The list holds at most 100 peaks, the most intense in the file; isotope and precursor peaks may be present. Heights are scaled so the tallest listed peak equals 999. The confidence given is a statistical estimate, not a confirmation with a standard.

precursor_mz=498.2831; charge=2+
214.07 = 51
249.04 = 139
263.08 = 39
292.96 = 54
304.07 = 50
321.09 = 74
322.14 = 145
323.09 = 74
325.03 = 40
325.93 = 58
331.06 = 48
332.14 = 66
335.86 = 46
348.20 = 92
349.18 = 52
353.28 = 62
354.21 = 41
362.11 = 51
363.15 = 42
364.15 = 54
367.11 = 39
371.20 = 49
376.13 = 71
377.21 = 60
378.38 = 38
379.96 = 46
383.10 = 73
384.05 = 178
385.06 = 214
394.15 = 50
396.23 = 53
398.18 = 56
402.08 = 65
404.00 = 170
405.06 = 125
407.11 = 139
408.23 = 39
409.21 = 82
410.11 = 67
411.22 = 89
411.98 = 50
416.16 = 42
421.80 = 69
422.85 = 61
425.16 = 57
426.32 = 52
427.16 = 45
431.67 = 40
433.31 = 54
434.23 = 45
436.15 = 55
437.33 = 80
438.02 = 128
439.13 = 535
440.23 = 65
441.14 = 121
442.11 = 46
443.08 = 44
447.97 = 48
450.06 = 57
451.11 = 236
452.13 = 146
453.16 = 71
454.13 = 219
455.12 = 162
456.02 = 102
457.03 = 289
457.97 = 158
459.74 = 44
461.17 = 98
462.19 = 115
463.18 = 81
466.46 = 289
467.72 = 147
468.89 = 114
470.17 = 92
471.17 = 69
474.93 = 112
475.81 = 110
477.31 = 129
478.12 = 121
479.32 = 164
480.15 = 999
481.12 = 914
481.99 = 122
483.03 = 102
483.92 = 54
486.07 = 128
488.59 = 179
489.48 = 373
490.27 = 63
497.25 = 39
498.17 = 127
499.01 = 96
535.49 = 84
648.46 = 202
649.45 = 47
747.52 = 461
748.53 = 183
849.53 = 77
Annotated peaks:
249.04 → b2
348.20 → b3
407.11 → y3
408.23 → y3 M+1
461.17 → b4
489.48 → precursor-H2O++
535.49 → y4
648.46 → y5
649.45 → y5 M+1
747.52 → y6
748.53 → y6 M+1
849.53 → b7
Peptide call: TM[Oxidation]VLQFLK, 90%
PTMs: oxidation on M2
Precursor error: -0.5 ppm
Explained intensity: 16%
Bonds covered: 5 of 7
Species: Mus musculus
Order not shown by the fragments: T1-M2, F6-L7

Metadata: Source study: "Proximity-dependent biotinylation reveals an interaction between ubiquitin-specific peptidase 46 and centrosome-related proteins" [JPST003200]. The sample was taken from Mus musculus. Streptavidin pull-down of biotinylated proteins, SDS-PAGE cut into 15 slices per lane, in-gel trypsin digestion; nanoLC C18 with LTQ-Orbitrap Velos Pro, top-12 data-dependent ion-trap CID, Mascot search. The sample: strain: Neuro2a; material: cells; treatment: biotin; extract: streptavidin pull-down, SDS-PAGE gel slice, in-gel trypsin digest; method: nanoLC C18, LTQ-Orbitrap Velos Pro, data-dependent CID. Proteins were subjected to digestion with trypsin. Expect fragment mass errors of up to 0.5 m/z.